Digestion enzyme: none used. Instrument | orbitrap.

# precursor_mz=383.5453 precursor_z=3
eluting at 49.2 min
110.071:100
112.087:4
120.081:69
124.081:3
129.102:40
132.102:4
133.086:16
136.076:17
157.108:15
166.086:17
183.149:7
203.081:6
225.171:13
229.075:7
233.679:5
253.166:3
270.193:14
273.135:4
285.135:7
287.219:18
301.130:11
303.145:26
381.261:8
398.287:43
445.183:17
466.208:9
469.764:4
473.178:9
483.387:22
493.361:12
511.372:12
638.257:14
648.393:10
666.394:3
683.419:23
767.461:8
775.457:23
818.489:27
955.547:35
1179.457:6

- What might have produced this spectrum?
  1) RIKLGDYHF 99%

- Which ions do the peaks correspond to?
  110.071 → imm(H)
112.087 → imm(R-NH3)
120.081 → imm(F)
136.076 → imm(Y)
166.086 → y1
253.166 → b2-NH3
270.193 → b2
273.135 → int. YH-CO
285.135 → y2-H2O
301.130 → int. YH
303.145 → y2
381.261 → b3-NH3
398.287 → b3
466.208 → y3
473.178 → int. GDYH
493.361 → b4-H2O
511.372 → b4
638.257 → y5
666.394 → b6-NH3
683.419 → b6